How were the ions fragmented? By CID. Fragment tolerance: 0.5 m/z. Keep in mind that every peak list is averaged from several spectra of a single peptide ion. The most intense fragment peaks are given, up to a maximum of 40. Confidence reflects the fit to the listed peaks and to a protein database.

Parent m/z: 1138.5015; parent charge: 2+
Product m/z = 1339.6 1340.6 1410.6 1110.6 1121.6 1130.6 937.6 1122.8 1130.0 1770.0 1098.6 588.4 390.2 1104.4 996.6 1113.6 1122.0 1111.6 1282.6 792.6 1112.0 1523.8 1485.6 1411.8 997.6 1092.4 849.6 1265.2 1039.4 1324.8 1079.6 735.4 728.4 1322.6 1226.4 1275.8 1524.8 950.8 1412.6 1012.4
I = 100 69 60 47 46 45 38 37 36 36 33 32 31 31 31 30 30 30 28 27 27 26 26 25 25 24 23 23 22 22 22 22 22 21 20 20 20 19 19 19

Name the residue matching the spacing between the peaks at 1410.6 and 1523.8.
The interval measures 113.2 and matches leucine or isoleucine (L/I), residue mass 113.1.

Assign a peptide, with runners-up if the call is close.
GGFDMSSALAGGDNGFGM(ox)VVNEK
Assignment confidence: almost certain

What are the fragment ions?
y3 (390.2), y5 (588.4), y7 (792.6), y9 (996.6), y10 (1110.6), y12 (1282.6), y13 (1339.6), y14 (1410.6), y15 (1523.8), y19++ (950.8), b10 (937.6), y13-NH3 (1322.6), y6 or b8-H2O (735.4), y10 13C (1111.6), y13 13C (1340.6), y15 13C (1524.8)

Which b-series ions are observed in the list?
b10.

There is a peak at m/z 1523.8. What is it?
The m/z 1523.8 peak is y15, meaning the last 15 residues (LAGGDNGFGMVVNEK), charge 1+.

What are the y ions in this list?
y3, y5, y7, y9, y10, y12, y13, y14, y15 and y19.